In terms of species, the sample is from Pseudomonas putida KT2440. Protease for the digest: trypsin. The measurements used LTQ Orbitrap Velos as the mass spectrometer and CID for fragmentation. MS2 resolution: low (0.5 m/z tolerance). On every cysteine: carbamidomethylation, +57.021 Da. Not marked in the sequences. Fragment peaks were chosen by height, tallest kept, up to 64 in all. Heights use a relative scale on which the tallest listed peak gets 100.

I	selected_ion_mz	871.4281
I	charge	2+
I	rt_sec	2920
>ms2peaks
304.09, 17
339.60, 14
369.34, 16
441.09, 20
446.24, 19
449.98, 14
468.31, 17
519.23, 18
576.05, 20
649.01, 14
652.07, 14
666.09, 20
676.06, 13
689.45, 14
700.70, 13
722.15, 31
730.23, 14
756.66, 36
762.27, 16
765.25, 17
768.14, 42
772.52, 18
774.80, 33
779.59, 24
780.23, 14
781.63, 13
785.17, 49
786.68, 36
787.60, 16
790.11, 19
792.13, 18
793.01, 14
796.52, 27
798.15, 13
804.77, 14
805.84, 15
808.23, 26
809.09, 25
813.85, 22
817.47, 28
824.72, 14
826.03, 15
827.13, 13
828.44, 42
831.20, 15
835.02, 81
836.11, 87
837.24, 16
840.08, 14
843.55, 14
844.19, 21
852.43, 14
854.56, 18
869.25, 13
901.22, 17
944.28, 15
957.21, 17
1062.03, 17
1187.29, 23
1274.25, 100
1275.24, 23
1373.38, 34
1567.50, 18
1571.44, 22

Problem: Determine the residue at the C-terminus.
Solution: Residue: arginine (R).

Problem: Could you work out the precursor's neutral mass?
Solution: Taking the proton mass 1.00728 off the m/z and then multiplying by 2 gives 1740.842 Da.

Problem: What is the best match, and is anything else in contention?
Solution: SPAIVSDDVPLDSAAER
ID confidence: 98%

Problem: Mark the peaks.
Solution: 304.09 = y2 | 446.24 = y4 | 957.21 = y9 | 1187.29 = y11 | 1274.25 = y12 | 1373.38 = y13 | 468.31 = b5 | 785.17 = b8 | 1567.50 = b16 | 449.98 = b5-H2O | 652.07 = b7-H2O | 1275.24 = y12 M+1

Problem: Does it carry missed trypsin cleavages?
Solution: It has none.